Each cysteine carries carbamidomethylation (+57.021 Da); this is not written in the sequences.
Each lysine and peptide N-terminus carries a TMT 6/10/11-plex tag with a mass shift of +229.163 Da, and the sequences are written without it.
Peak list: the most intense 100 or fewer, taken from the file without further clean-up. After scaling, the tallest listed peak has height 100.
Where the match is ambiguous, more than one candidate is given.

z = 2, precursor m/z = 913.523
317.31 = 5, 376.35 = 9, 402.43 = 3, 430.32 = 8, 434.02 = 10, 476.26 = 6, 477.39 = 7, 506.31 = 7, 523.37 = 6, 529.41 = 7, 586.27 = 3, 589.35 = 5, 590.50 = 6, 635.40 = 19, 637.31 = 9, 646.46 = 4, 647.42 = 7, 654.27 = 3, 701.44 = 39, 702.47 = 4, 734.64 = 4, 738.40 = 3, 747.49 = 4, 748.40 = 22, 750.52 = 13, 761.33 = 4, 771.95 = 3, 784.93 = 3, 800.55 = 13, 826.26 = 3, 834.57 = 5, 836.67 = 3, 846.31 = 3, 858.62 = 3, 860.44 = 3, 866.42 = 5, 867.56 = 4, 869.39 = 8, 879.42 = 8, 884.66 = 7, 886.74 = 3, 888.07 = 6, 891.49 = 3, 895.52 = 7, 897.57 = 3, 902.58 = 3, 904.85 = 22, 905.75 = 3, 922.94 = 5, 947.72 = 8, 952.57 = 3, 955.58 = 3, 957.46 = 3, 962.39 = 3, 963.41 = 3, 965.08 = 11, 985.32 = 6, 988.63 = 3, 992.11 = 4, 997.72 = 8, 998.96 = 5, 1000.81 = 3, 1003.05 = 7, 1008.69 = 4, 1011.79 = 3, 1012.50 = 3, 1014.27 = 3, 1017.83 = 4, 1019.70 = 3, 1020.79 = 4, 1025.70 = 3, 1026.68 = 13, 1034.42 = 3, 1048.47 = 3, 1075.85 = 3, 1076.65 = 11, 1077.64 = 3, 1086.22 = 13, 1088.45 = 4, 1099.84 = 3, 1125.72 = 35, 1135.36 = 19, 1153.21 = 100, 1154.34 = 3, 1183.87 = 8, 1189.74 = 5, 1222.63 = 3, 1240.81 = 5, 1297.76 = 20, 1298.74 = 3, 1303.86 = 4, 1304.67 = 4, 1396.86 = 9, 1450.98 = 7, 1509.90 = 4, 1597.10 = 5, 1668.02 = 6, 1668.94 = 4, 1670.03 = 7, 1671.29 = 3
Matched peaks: [(317.31, "b1"), (376.35, "y1"), (402.43, "a2"), (430.32, "b2"), (523.37, "y2"), (529.41, "b3"), (637.31, "y3"), (701.44, "b5"), (702.47, "b5 isotope"), (750.52, "y4"), (800.55, "b6"), (904.85, "p-H2O(2+)"), (947.72, "b7"), (1008.69, "y6-H2O"), (1026.68, "y6"), (1076.65, "b8"), (1077.64, "b8 isotope"), (1125.72, "y7"), (1189.74, "b9"), (1222.63, "y8-H2O"), (1240.81, "y8"), (1297.76, "y9"), (1298.74, "y9 isotope"), (1303.86, "b10"), (1304.67, "b10 isotope"), (1396.86, "y10"), (1450.98, "b11"), (1509.90, "y11")]
Hits: {"SLVGDVFELNFK": "confident, 99%"}
Elemental formula: C80[13C]8H138N16[15N]2O23; Theoretical neutral mass: 1825.0391 Da; Share of listed intensity explained: 37%; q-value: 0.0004; Neutral mass: 1825.031 Da; Residues whose order the peaks leave open: none

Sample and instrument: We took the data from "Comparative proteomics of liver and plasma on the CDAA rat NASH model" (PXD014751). Origin (species): Rattus norvegicus. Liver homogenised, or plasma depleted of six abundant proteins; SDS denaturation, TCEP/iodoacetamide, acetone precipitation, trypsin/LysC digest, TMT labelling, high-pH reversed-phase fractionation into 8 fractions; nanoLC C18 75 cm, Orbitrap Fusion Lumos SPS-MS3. Conditions of this sample: strain: Han Wistar (RjHan:WI); time: 12 weeks on diet; diet: CDAA and CSAA animals mixed in one TMT plex. The protease used was trypsin. Measured on Orbitrap Fusion Lumos (CID). Fragment tolerance: 0.5 m/z.